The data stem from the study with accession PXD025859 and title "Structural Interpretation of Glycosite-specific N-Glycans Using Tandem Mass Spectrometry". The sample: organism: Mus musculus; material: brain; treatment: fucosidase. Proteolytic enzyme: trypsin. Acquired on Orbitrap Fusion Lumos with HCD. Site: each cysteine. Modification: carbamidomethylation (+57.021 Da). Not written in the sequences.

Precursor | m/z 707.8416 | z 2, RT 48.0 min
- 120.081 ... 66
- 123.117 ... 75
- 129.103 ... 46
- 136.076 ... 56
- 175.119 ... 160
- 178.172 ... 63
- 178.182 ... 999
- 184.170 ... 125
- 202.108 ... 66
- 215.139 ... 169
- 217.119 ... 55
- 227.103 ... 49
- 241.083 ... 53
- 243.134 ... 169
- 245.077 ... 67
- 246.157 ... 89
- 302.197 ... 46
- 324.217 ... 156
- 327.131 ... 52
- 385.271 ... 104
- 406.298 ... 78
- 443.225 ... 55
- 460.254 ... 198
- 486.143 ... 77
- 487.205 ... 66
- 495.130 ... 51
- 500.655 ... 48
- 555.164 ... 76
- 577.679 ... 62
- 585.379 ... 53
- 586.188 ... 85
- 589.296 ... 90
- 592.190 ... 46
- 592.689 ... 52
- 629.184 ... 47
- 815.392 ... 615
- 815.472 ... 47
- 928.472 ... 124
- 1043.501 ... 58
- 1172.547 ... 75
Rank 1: LEEDLPQ(+0.98)EPTSR
Confidence: 0.98
Could also be: none in contention
Formula: C59H95N15O25; Monoisotopic mass: 1413.6624 Da; Error: +4.4 ppm; Backbone bonds with an ion: 7 of 11; Protein: Alpha-adducin (Add1, Q9QYC0); Location: 618-629
Fragment ions:
- 120.081 ... 66 [n/a]
- 123.117 ... 75 [n/a]
- 129.103 ... 46 [n/a]
- 136.076 ... 56 [n/a]
- 175.119 ... 160 [y1]
- 178.172 ... 63 [n/a]
- 178.182 ... 999 [n/a]
- 184.170 ... 125 [n/a]
- 202.108 ... 66 [n/a]
- 215.139 ... 169 [a2]
- 217.119 ... 55 [n/a]
- 227.103 ... 49 [n/a]
- 241.083 ... 53 [n/a]
- 243.134 ... 169 [b2]
- 245.077 ... 67 [n/a]
- 246.157 ... 89 [n/a]
- 302.197 ... 46 [n/a]
- 324.217 ... 156 [n/a]
- 327.131 ... 52 [n/a]
- 385.271 ... 104 [n/a]
- 406.298 ... 78 [n/a]
- 443.225 ... 55 [y4-NH3]
- 460.254 ... 198 [y4]
- 486.143 ... 77 [n/a]
- 487.205 ... 66 [b4]
- 495.130 ... 51 [n/a]
- 500.655 ... 48 [n/a]
- 555.164 ... 76 [n/a]
- 577.679 ... 62 [n/a]
- 585.379 ... 53 [n/a]
- 586.188 ... 85 [n/a]
- 589.296 ... 90 [y5]
- 592.190 ... 46 [n/a]
- 592.689 ... 52 [n/a]
- 629.184 ... 47 [n/a]
- 815.392 ... 615 [y7]
- 815.472 ... 47 [n/a]
- 928.472 ... 124 [y8]
- 1043.501 ... 58 [y9]
- 1172.547 ... 75 [y10]